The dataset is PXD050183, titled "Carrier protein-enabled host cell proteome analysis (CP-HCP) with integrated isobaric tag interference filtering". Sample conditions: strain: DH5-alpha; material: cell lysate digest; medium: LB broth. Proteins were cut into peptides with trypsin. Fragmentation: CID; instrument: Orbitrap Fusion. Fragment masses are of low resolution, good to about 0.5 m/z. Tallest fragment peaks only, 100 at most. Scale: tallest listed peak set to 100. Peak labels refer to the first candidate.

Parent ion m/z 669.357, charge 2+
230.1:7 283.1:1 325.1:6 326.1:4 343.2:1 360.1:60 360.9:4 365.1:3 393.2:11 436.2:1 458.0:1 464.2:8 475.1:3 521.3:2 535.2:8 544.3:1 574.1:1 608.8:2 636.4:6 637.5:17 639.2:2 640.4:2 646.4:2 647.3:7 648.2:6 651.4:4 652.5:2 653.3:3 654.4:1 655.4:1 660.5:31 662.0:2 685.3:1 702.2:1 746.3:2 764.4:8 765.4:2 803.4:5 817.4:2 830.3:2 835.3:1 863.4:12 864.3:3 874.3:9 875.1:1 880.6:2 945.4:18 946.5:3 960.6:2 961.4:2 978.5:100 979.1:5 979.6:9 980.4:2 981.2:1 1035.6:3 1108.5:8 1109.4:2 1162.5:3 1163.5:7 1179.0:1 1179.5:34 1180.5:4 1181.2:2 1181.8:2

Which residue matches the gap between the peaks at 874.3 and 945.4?
A residue mass of 71.0, that of alanine (A), matches the observed gap of 71.1.

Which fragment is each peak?
360.1 -> y3+ +GQR; 475.1 -> y4+ +D; 803.4 -> y7+ +TQV; 874.3 -> y8+ +A; 945.4 -> y9+ +A; 393.2 -> b1+ +[TMT6plex]-Y; 464.2 -> b2+ +A; 535.2 -> b3+ +A; 636.4 -> b4+ +T; 764.4 -> b5+ +Q; 863.4 -> b6+ +V; 978.5 -> b7+ +D; 1035.6 -> b8+ +G; 1163.5 -> b9+ +Q; 746.3 -> b5-H2O+; 961.4 -> b7-NH3+; 365.1 -> a1+; 660.5 -> parent-H2O++; 360.9 -> y3+ M+1; 765.4 -> b5+ M+1; 864.3 -> b6+ M+1; 946.5 -> y9+ M+1

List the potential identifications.
[TMT6plex]-YAATQVDGQR
Match confidence: very high

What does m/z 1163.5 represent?
Assignment for m/z 1163.5: b9+, i.e. the first 9 residues (YAATQVDGQ), charge 1+.